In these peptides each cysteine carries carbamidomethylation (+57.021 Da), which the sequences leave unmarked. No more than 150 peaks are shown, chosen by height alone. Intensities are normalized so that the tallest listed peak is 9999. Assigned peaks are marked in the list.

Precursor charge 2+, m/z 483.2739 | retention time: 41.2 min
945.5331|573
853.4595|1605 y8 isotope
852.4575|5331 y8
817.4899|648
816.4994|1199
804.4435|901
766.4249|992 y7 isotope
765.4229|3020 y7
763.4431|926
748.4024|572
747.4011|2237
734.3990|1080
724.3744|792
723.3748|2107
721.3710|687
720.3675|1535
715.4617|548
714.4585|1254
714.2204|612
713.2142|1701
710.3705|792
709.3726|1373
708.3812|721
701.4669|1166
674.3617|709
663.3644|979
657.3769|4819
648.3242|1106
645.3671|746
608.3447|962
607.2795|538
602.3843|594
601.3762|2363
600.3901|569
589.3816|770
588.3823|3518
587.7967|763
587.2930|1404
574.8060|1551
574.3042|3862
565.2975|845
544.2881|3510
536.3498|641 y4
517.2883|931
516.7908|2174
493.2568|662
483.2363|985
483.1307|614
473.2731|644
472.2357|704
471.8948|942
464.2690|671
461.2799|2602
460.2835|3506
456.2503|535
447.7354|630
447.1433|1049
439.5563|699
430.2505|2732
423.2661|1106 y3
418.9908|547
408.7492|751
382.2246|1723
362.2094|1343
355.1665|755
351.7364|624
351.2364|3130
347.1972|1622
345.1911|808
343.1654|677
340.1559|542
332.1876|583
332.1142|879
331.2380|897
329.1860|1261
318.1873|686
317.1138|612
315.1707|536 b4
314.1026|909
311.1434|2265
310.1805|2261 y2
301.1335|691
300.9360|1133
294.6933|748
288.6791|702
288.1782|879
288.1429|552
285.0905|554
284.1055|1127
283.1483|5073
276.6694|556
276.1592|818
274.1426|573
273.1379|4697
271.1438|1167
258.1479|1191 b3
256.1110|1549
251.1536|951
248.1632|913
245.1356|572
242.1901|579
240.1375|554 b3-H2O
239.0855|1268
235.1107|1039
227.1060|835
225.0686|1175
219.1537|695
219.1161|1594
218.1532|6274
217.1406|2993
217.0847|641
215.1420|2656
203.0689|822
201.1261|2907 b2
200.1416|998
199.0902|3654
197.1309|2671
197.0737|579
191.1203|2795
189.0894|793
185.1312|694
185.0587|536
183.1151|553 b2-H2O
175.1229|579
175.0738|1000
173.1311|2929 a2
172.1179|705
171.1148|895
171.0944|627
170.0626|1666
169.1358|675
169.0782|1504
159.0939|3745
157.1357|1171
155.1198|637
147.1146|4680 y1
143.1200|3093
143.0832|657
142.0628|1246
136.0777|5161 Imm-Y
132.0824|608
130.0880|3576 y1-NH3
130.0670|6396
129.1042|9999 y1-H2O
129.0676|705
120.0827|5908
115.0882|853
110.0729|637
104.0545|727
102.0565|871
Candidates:
#1 LSGGDILYK 0.99
PTMs: none | Molecular formula: C44H72N10O14 | Monoisotopic mass: 964.5229 Da | Precursor mass error: +10.7 ppm | Explained intensity: 20% | Backbone bonds with an ion: 8 of 8 | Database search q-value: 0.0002 | Order taken from the database: none
Probably co-isolated: NWDSEDIKIEAK [z=3] - 218.1532 (y2), 301.1335 (b2), 347.1972 (y3), 460.2835 (y4), 588.3823 (y5), 701.4669 (y6), 945.5331 (y8)

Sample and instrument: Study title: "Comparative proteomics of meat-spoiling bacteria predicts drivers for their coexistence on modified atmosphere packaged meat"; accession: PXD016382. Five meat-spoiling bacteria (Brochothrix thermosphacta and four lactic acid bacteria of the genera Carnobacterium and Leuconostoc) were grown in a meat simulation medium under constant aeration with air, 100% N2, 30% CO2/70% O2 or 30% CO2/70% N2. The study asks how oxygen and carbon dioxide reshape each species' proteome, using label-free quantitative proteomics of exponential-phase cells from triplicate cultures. Recorded for this sample: material: bacterial cells; medium: meat simulation medium; time: exponential growth phase. The sample was digested using trypsin. Fragmentation: HCD; instrument: Q Exactive HF-X.